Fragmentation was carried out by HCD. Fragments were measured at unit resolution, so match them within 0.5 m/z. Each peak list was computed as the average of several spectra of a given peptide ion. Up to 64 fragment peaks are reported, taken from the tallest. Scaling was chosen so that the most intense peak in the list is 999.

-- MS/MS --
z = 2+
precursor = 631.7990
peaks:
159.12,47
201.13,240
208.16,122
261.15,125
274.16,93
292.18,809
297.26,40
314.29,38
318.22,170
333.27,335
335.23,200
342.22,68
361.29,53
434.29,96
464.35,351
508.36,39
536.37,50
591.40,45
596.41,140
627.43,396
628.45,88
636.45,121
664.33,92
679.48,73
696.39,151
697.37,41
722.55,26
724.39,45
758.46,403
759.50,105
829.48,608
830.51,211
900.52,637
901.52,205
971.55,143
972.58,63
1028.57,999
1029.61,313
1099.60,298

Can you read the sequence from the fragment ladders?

A precursor at m/z 631.7990 with charge 2+ means a neutral mass of 1261.583 Da.

y series, C-terminal residue first, counted from water plus a proton (19.018):
y ion 333.27: +314.25 = a mass that would fit K/Q + W
y ion 464.35: +131.08 = M
y ion 627.43: +163.08 = Y
y ion 758.46: +131.03 = M
y ion 829.48: +71.02 = A
y ion 900.52: +71.04 = A
y ion 971.55: +71.03 = A
y ion 1028.57: +57.02 = G
y ion 1099.60: +71.03 = A
From the last y ion to the whole peptide (MH+): 162.99 = Y

b series, N-terminal residue first, counted from a proton (1.007):
b ion 292.18: +291.17 = a mass that would fit K/Q + Y
b ion 434.29: +142.11 = tentatively A + A
b ion 636.45: +202.16 = a mass that would fit A + M, or C + V, or D + S, or T + T

Together the steps give YAGAAAMYM[314.25 Da], with each open stretch written as its mass.

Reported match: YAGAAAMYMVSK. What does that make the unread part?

Gap 314.25 -> VSK (314.195)
Peptide mass: 1261.584 Da (calculated).

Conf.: 0.99
Explained peaks: 333.27 -> y3, 464.35 -> y4, 627.43 -> y5, 758.46 -> y6, 829.48 -> y7, 900.52 -> y8, 971.55 -> y9, 1028.57 -> y10, 1099.60 -> y11, 292.18 -> b3, 434.29 -> b5, 636.45 -> b7, 274.16 -> b3-H2O, 335.23 -> a4, 628.45 -> y5 iso1, 759.50 -> y6 iso1, 830.51 -> y7 iso1, 901.52 -> y8 iso1, 972.58 -> y9 iso1